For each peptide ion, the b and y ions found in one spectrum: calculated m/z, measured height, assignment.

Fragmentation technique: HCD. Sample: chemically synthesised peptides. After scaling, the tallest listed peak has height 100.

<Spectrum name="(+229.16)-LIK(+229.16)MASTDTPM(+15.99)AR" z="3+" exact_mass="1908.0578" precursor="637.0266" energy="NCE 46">
<mz_values>175.119 246.156 343.254 407.302 456.338 472.822 490.244 508.341 551.857 591.292 602.380 659.894 706.319 710.418 813.596 944.637</mz_values>
<intensity_values>92 38 100 47 37 31 2 35 21 4 13 71 1 7 3 2</intensity_values>
<ion>"y1" "y2" "b1" "b3++" "b2" "b4++" "y4" "b5++" "b6++" "y5" "b7++" "b8++" "y6" "b9++" "b3" "b4"</ion>
</Spectrum>

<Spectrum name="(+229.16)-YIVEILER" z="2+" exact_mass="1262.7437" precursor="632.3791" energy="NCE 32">
<mz_values>175.119 304.162 393.234 417.246 506.318 530.330 605.386 659.372 734.429 758.441 847.513 871.525 960.597 1089.639</mz_values>
<intensity_values>77 5 35 3 25 34 24 11 100 26 75 42 34 43</intensity_values>
<ion>"y1" "y2" "b1" "y3" "b2" "y4" "b3" "y5" "b4" "y6" "b5" "y7" "b6" "b7"</ion>
</Spectrum>

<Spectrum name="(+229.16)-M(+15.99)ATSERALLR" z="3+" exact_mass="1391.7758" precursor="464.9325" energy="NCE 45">
<mz_values>175.119 288.203 314.716 377.206 379.238 401.287 422.754 448.243 461.237 472.324 473.277 508.796 844.500</mz_values>
<intensity_values>100 18 19 6 6 19 26 3 3 46 4 29 1</intensity_values>
<ion>"y1" "y2" "y5++" "b1" "y6++" "y3" "y7++" "b2" "b6++" "y4" "y8++" "y9++" "y7"</ion>
</Spectrum>

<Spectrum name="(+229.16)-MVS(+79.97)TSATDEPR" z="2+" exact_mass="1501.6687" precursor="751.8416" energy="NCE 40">
<mz_values>175.119 272.172 361.211 401.214 460.279 876.406</mz_values>
<intensity_values>39 100 30 20 12 6</intensity_values>
<ion>"y1" "y2" "b1" "y3" "b2" "y8"</ion>
</Spectrum>

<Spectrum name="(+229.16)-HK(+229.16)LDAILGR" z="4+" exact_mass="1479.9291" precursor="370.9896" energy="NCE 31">
<mz_values>173.116 175.119 184.118 232.140 242.167 279.862 318.204 341.883 345.224 362.747 367.229 419.289 458.309 476.803 512.321 529.346 568.863 644.373</mz_values>
<intensity_values>2 12 16 18 3 2 30 4 53 35 5 5 9 100 37 8 4 6</intensity_values>
<ion>"y3++" "y1" "b1++" "y2" "b2+++" "b3+++" "b4+++" "b5+++" "y3" "b2++" "b1" "b3++" "y4" "b4++" "b5++" "y5" "b6++" "y6"</ion>
</Spectrum>

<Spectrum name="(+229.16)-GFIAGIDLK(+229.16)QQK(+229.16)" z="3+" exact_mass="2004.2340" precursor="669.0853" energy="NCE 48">
<mz_values>287.192 376.276 434.260 495.329 504.334 547.344 551.871 609.385 618.381 632.393 675.403 687.431 694.437 788.487 815.490 903.514 989.651 1016.598 1102.735 1217.762</mz_values>
<intensity_values>71 32 100 2 19 39 10 2 27 17 30 2 1 8 2 28 2 4 1 2</intensity_values>
<ion>"b1" "y1" "b2" "y4++" "y2" "b3" "y5++" "y6++" "b4" "y3" "b5" "b9++" "y8++" "b6" "b11++" "b7" "y4" "b8" "y5" "y6"</ion>
</Spectrum>

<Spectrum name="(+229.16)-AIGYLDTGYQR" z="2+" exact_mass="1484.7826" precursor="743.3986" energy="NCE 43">
<mz_values>175.119 301.207 303.178 414.291 466.241 471.313 523.262 624.310 634.376 739.337 747.460 852.421 862.487 1020.556 1072.506 1185.590 1311.678</mz_values>
<intensity_values>68 91 8 27 4 49 10 100 56 10 14 4 36 13 12 10 6</intensity_values>
<ion>"y1" "b1" "y2" "b2" "y3" "b3" "y4" "y5" "b4" "y6" "b5" "y7" "b6" "b8" "y9" "y10" "b10"</ion>
</Spectrum>

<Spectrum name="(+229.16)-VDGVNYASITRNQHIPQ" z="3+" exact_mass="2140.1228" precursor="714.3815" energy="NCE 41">
<mz_values>147.076 244.129 329.239 357.213 444.266 501.287 600.355 703.385 714.398 760.407 824.436 877.462 892.966 948.499 949.508 1035.531</mz_values>
<intensity_values>44 100 8 1 21 10 10 4 19 6 13 5 8 3 2 3</intensity_values>
<ion>"y1" "y2" "b1" "y3" "b2" "b3" "b4" "b11++" "b5" "b12++" "b13++" "b6" "b14++" "b7" "b15++" "b8"</ion>
</Spectrum>